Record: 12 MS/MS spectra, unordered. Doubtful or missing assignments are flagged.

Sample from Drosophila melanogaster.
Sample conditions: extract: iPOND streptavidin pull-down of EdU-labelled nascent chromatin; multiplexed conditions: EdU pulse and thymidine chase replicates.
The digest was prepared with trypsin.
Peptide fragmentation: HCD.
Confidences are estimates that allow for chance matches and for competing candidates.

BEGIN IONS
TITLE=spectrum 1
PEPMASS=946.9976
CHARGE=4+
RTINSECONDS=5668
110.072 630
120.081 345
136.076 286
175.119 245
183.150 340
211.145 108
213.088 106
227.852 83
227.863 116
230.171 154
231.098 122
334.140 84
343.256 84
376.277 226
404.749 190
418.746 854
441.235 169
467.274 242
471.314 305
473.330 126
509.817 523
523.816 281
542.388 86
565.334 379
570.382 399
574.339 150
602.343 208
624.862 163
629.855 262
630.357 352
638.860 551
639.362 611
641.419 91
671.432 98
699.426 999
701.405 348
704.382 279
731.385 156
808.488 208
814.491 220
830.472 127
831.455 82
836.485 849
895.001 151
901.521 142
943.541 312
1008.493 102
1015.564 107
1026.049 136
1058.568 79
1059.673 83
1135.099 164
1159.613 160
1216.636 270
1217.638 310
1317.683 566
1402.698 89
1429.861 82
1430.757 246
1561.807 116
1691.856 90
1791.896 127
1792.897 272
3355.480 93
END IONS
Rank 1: [TMT6plex]-QITELSNSNGELFADFETEQELTEALLK[TMT6plex]R at M+1
Confidence: 95%
Peak labels:
- 175.119: y1
- 1059.673: y7
- 1429.861: y10
- 830.472: y12²⁺
- 895.001: y13²⁺
- 1026.049: y15²⁺
- 1135.099: y17²⁺
- 471.314: b2
- 701.405: b4
- 814.491: b5
- 901.521: b6
- 1015.564: b7
- 1216.636: b9
- 1402.698: b11
- 120.081: immonium F
- 230.171: whole tag
- 1217.638: b9+i

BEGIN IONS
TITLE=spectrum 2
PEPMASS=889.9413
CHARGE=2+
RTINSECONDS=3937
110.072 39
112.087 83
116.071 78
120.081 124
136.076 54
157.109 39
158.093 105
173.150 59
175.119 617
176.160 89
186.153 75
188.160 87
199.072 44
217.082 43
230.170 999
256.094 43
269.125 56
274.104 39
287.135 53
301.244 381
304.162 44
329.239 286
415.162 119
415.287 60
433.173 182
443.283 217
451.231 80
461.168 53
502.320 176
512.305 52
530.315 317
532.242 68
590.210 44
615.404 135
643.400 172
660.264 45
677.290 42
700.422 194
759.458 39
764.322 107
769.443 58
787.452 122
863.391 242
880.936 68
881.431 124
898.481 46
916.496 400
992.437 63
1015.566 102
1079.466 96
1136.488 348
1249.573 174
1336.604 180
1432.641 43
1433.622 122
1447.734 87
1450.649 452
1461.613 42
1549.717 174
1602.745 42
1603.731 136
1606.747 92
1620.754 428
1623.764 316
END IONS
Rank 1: [TMT6plex]-VNSLGSEVSD[Dehydrated]EFER
Confidence: 80%
Alternatives: [TMT6plex]-VNSLGSEVSDE[Dehydrated]FER - 10%
These differ only in where the modification sits.
Peak labels (best match):
- 175.119: y1
- 304.162: y2
- 451.231: y3
- 677.290: y5
- 764.322: y6
- 863.391: y7
- 992.437: y8
- 1079.466: y9
- 1136.488: y10
- 1249.573: y11
- 1336.604: y12
- 1450.649: y13
- 329.239: b1
- 443.283: b2
- 530.315: b3
- 643.400: b4
- 700.422: b5
- 787.452: b6
- 916.496: b7
- 1015.566: b8
- 157.109: y1-H2O
- 158.093: y1-NH3
- 287.135: y2-NH3
- 660.264: y5-NH3
- 1432.641: y13-H2O
- 1433.622: y13-NH3
- 512.305: b3-H2O
- 769.443: b6-H2O
- 898.481: b7-H2O
- 301.244: a1
- 415.287: a2
- 502.320: a3
- 615.404: a4
- 759.458: a6
- 880.936: prec-H2O²⁺
- 881.431: prec-NH3²⁺
- 199.072: int(SE-H2O)
- 217.082: int(SE)
- 256.094: int(GSE-H2O)
- 274.104: int(GSE)
- 461.168: int(SD[Dehydrated]EF)
- 112.087: immonium R-NH3
- 120.081: immonium F
- 230.170: whole tag

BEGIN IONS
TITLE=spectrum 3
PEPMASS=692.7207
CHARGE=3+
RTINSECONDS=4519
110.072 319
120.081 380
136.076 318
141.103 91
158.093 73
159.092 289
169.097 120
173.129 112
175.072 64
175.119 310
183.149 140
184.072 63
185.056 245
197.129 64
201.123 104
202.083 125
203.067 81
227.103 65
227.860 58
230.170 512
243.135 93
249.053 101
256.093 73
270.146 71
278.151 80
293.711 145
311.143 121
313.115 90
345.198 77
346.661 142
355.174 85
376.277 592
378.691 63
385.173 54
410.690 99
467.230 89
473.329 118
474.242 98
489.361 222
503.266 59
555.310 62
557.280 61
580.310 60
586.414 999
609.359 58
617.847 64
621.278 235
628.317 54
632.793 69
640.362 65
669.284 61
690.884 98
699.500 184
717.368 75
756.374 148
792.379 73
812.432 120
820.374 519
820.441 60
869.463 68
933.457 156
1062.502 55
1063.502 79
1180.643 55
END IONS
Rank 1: [TMT6plex]-DEM[Oxidation]AQLENSLLPLK[TMT6plex] at M+1
Confidence: 99%
Peak labels:
- 376.277: y1
- 489.361: y2
- 586.414: y3
- 293.711: y3²⁺
- 699.500: y4
- 345.198: b1
- 474.242: b2
- 621.278: b3
- 820.374: b5
- 933.457: b6
- 1062.502: b7
- 557.280: b3-CH4SO
- 628.317: b4-CH4SO
- 756.374: b5-CH4SO
- 869.463: b6-CH4SO
- 792.379: a5
- 230.170: whole tag
- 1063.502: b7+i

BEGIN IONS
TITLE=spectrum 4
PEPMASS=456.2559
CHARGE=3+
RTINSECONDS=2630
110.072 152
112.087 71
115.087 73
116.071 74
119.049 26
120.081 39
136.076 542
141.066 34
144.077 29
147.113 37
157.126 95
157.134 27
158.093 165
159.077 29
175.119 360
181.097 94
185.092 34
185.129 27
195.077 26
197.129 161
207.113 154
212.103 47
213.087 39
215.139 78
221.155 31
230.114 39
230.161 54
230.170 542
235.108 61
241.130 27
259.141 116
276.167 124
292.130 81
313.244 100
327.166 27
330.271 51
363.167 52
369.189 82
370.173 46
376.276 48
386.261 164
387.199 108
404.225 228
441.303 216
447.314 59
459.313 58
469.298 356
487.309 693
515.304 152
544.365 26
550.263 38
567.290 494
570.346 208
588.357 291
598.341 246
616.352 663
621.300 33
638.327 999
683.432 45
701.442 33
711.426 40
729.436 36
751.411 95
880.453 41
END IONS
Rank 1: EK[TMT6plex]EIAYQTR
Confidence: 99%
Peak labels:
- 175.119: y1
- 276.167: y2
- 404.225: y3
- 567.290: y4
- 638.327: y5
- 751.411: y6
- 880.453: y7
- 487.309: b2
- 616.352: b3
- 729.436: b4
- 158.093: y1-NH3
- 259.141: y2-NH3
- 387.199: y3-NH3
- 550.263: y4-NH3
- 621.300: y5-NH3
- 469.298: b2-H2O
- 598.341: b3-H2O
- 711.426: b4-H2O
- 459.313: a2
- 588.357: a3
- 701.442: a4
- 157.134: int(IA-CO)
- 185.129: int(IA)
- 207.113: int(AY-CO)
- 212.103: int(QT-H2O)
- 230.114: int(QT)
- 235.108: int(AY)
- 292.130: int(YQ)
- 363.167: int(AYQ)
- 112.087: immonium R-NH3
- 136.076: immonium Y
- 230.170: whole tag

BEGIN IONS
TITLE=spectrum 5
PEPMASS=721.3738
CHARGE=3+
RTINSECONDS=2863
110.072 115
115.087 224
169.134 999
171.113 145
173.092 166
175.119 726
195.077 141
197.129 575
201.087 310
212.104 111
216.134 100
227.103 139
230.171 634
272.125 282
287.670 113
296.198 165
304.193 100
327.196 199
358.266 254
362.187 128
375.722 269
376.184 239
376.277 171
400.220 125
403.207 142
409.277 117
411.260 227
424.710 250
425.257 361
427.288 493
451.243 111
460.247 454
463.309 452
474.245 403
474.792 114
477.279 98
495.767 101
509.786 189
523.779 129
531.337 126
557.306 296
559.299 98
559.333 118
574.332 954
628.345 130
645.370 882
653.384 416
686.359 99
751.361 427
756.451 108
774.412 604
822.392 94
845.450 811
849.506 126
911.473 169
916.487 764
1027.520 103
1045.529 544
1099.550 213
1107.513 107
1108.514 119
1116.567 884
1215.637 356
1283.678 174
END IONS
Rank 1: [TMT6plex]-LSEEC[Carbamidomethyl]VVAFQIGYNFR at M+1
Confidence: 15%
Alternatives: [TMT6plex]-QYTFAQMRDASAAFAVR - 10%
More than one peptide fits the precursor and some of the fragments.
Peak labels (best match):
- 175.119: y1
- 559.333: b3
- 1027.520: y8-NH3
- 1099.550: b8-H2O
- 531.337: a3
- 230.171: whole tag

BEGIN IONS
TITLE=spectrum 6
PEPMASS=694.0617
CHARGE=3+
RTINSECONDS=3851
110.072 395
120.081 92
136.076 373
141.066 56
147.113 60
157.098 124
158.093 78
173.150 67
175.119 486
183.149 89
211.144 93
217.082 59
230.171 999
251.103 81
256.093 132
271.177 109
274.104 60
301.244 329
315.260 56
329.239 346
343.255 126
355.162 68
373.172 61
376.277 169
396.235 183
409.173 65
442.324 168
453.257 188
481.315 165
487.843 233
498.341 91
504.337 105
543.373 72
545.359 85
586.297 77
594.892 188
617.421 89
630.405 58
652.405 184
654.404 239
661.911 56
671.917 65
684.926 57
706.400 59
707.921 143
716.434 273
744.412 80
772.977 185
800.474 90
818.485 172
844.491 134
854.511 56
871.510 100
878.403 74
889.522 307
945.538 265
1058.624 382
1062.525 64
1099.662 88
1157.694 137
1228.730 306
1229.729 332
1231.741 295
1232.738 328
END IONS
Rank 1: VGTDYIQDVDK[TMT6plex]LQK[TMT6plex]
Confidence: 99%
Peak labels:
- 376.277: y1
- 504.337: y2
- 617.421: y3
- 487.843: y4²⁺
- 545.359: y5²⁺
- 594.892: y6²⁺
- 652.405: y7²⁺
- 716.434: y8²⁺
- 772.977: y9²⁺
- 854.511: y10²⁺
- 157.098: b2
- 373.172: b4
- 707.921: y8-NH3²⁺
- 355.162: b4-H2O
- 256.093: int(GTD-H2O)
- 274.104: int(GTD)
- 136.076: immonium Y
- 230.171: whole tag

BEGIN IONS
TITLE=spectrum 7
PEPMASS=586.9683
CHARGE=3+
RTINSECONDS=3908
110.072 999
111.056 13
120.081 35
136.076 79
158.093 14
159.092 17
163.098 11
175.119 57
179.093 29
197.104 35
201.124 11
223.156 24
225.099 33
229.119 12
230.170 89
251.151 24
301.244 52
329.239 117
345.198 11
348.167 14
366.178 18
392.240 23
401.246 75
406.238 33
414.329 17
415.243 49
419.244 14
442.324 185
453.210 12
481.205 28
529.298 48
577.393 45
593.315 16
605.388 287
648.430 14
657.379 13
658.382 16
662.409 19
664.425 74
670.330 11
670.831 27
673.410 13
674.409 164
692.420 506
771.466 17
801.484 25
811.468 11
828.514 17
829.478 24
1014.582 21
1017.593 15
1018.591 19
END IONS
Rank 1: [TMT6plex]-AYEAEFRQDMLR at M+1
Confidence: 25%
Peak labels:
- 175.119: y1
- 419.244: y3
- 593.315: b3
- 670.330: b9²⁺
- 158.093: y1-NH3
- 120.081: immonium F
- 136.076: immonium Y
- 230.170: whole tag
- 670.831: b9²⁺+i

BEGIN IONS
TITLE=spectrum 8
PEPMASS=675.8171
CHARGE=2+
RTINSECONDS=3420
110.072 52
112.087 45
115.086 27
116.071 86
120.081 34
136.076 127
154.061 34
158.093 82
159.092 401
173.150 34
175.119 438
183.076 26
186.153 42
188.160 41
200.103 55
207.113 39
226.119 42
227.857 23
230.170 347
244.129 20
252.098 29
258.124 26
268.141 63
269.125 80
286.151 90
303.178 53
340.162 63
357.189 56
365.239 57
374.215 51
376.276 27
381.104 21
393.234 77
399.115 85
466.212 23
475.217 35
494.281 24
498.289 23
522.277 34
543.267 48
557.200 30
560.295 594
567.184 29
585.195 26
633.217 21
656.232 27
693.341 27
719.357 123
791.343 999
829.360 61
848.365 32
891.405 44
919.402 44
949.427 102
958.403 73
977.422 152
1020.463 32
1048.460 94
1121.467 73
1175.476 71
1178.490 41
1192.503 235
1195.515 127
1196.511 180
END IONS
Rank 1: [TMT6plex]-YEN[Ammonia-loss]GDWAQR
Confidence: 50%
Peak labels:
- 175.119: y1
- 303.178: y2
- 374.215: y3
- 560.295: y4
- 829.360: y7
- 958.403: y8
- 393.234: b1
- 522.277: b2
- 791.343: b5
- 977.422: b6
- 1048.460: b7
- 158.093: y1-NH3
- 286.151: y2-NH3
- 357.189: y3-NH3
- 543.267: y4-NH3
- 365.239: a1
- 494.281: a2
- 949.427: a6
- 1020.463: a7
- 200.103: int(AQ)
- 258.124: int(WA)
- 399.115: int(EN[Ammonia-loss]GD)
- 112.087: immonium R-NH3
- 136.076: immonium Y
- 159.092: immonium W
- 230.170: whole tag

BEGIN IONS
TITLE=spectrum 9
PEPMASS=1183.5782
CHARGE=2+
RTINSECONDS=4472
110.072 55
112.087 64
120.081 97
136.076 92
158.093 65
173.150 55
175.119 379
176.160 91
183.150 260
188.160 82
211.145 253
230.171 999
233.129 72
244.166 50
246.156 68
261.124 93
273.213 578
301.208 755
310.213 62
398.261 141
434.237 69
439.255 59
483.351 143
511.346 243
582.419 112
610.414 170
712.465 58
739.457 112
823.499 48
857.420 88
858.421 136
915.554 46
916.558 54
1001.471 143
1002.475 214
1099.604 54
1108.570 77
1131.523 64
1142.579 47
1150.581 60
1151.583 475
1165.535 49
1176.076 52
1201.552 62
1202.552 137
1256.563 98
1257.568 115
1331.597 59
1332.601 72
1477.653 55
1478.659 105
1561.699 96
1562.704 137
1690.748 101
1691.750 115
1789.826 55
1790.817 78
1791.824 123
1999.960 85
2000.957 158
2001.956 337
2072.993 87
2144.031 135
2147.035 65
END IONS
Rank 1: [TMT6plex]-APIVEM[Oxidation]FEAEGSPYYSTAR at M+3
Confidence: 99%
Peak labels:
- 175.119: y1
- 246.156: y2
- 434.237: y4
- 857.420: y7
- 1001.471: y9
- 1201.552: y11
- 1477.653: y13
- 301.208: b1
- 398.261: b2
- 511.346: b3
- 610.414: b4
- 739.457: b5
- 158.093: y1-NH3
- 273.213: a1
- 483.351: a3
- 582.419: a4
- 310.213: int(PIV)
- 439.255: int(PIVE)
- 112.087: immonium R-NH3
- 120.081: immonium F
- 136.076: immonium Y
- 230.171: whole tag
- 858.421: y7+i
- 1002.475: y9+i
- 1202.552: y11+i
- 1478.659: y13+i

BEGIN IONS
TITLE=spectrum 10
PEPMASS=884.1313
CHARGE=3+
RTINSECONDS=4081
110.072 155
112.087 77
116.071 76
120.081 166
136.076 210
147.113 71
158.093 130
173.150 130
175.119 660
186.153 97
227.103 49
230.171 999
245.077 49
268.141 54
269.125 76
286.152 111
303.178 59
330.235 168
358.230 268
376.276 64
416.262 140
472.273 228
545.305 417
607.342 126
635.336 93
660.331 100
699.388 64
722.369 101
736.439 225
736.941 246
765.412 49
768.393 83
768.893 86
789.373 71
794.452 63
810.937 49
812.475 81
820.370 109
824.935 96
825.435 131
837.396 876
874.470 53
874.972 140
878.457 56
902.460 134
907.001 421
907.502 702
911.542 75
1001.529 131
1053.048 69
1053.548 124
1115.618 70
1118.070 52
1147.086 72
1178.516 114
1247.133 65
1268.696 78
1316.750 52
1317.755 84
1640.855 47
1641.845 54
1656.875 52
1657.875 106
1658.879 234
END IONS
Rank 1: [TMT6plex]-QNYSDPEDK[TMT6plex]IVLEDELQR at M+1
Confidence: 99%
Peak labels:
- 175.119: y1
- 303.178: y2
- 416.262: y3
- 545.305: y4
- 660.331: y5
- 789.373: y6
- 902.460: y7
- 1001.529: y8
- 736.439: y10²⁺
- 907.001: y13²⁺
- 358.230: b1
- 472.273: b2
- 635.336: b3
- 722.369: b4
- 837.396: b5
- 1178.516: b8
- 768.393: b9²⁺
- 824.935: b10²⁺
- 874.470: b11²⁺
- 1053.048: b14²⁺
- 158.093: y1-NH3
- 286.152: y2-NH3
- 820.370: b5-NH3
- 330.235: a1
- 607.342: a3
- 227.103: int(PE)
- 245.077: int(ED)
- 699.388: int(PEDK[TMT6plex])
- 812.475: int(PEDK[TMT6plex]I)
- 911.542: int(PEDK[TMT6plex]IV)
- 112.087: immonium R-NH3
- 136.076: immonium Y
- 230.171: whole tag
- 736.941: y10²⁺+i
- 768.893: b9²⁺+i
- 825.435: b10²⁺+i
- 874.972: b11²⁺+i
- 907.502: y13²⁺+i
- 1053.548: b14²⁺+i

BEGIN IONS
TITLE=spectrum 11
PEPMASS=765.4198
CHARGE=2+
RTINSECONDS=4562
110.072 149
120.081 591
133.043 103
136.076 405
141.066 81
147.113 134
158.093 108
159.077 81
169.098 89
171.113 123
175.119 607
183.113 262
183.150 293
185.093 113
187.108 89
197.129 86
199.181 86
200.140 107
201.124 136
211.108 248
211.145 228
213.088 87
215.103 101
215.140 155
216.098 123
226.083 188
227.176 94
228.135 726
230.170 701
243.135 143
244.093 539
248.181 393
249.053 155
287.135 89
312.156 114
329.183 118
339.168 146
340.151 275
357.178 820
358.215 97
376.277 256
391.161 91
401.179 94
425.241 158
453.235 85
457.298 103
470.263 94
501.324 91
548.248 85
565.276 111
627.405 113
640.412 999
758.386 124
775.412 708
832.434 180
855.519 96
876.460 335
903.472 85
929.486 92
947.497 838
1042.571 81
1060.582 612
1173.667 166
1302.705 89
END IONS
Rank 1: LNELLATPIFNER
Confidence: 99%
Peak labels:
- 175.119: y1
- 565.276: y4
- 775.412: y6
- 876.460: y7
- 947.497: y8
- 1060.582: y9
- 1173.667: y10
- 1302.705: y11
- 228.135: b2
- 357.178: b3
- 470.263: b4
- 158.093: y1-NH3
- 287.135: y2-NH3
- 401.179: y3-NH3
- 548.248: y4-NH3
- 758.386: y6-NH3
- 929.486: y8-H2O
- 1042.571: y9-H2O
- 211.108: b2-NH3
- 339.168: b3-H2O
- 340.151: b3-NH3
- 453.235: b4-NH3
- 200.140: a2
- 329.183: a3
- 183.150: int(PI-CO)
- 199.181: int(LL-CO)
- 211.145: int(PI)
- 215.140: int(EL-CO)
- 216.098: int(NE-CO)
- 226.083: int(NE-H2O)
- 227.176: int(LL)
- 243.135: int(EL)
- 244.093: int(NE)
- 358.215: int(PIF)
- 391.161: int(FNE)
- 120.081: immonium F

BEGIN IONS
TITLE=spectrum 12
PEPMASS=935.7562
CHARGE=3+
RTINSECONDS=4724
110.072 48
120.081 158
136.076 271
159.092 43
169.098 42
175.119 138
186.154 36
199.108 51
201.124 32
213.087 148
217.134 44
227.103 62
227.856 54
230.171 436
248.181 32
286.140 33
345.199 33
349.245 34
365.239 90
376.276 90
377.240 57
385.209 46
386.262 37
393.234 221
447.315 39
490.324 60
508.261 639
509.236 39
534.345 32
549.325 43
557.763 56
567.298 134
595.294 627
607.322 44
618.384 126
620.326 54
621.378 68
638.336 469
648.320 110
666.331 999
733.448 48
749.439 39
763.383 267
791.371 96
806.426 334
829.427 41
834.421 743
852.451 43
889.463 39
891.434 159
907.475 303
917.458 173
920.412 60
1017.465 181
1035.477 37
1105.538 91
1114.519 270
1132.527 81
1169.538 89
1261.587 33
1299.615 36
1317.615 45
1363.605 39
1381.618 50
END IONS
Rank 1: unidentified